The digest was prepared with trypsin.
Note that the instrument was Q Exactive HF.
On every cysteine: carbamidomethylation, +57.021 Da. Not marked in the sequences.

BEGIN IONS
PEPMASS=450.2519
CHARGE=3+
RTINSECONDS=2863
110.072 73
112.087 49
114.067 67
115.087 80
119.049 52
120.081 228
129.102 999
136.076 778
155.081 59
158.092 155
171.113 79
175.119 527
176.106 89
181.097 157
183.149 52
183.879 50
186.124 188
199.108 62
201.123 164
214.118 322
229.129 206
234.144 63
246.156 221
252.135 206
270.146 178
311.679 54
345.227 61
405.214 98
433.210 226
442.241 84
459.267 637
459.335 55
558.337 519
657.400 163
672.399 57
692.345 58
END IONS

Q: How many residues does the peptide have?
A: A total of 12 residues.

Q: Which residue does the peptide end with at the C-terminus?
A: R, arginine.

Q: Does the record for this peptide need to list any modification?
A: No, none.

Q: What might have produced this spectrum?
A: MKPTAYVVNVAR (confidence 98%)

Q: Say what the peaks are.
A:
* 136.076 = imm(Y)
* 459.267 = y4+
* 175.119 = y1+
* 558.337 = y5+
* 214.118 = int(VN)
* 433.210 = int(PTAY)
* 246.156 = y2+
* 229.129 = y2-NH3+
* 252.135 = int(PTA-H2O)
* 186.124 = int(VN-CO)
* 270.146 = int(PTA)
* 657.400 = y6+
* 181.097 = int(PT-H2O)
* 158.092 = y1-NH3+
* 442.241 = y4-NH3+
* 171.113 = int(VA)
* 199.108 = int(PT)
* 345.227 = y3+
* 692.345 = b6+
* 112.087 = imm(R-NH3)

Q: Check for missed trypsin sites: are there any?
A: No site was missed.

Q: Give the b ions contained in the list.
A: b6.